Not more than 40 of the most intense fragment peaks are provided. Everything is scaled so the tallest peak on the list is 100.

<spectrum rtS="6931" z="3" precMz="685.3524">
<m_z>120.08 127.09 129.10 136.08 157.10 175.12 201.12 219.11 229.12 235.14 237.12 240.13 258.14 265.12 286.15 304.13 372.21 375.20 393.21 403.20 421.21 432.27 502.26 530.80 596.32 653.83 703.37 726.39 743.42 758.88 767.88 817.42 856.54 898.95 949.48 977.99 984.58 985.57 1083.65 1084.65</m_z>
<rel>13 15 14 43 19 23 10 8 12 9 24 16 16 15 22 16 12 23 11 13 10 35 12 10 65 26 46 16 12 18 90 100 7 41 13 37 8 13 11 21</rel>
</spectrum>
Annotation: 120.08 imm(F), 129.10 a2, 136.08 imm(Y), 157.10 b2, 175.12 y1, 201.12 internal VE-CO, 229.12 internal VE, 237.12 internal TY-CO, 240.13 b3-H2O, 258.14 b3, 265.12 internal TY, 372.21 y6 2+, 393.21 a4, 403.20 b4-H2O, 421.21 b4, 432.27 y3, 502.26 b5-H2O, 530.80 y9 2+, 596.32 y10 2+, 653.83 y11 2+, 703.37 y12 2+, 726.39 y6-NH3, 743.42 y6, 758.88 y13-H2O 2+, 767.88 y13 2+, 817.42 y14 2+, 898.95 y15 2+, 949.48 y16 2+, 977.99 y17 2+
Possible identities:
- VGTYVEVDMFGLPVDTRR | confident
Formula: C91H144N24O28S; Monoisotopic mass: 2053.0303 Da; Explained intensity: 83%; Residues the ladder does not order: F10-L12, P13-D15, T16-R17

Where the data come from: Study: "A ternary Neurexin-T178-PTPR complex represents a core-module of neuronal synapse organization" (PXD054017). The study covers Mus musculus and Rattus norvegicus. Recorded for this sample: material: brain membrane fraction; treatment: none (input membranes); method: Q Exactive HF-X, HCD top25. Digestion: trypsin. Fragmented by HCD.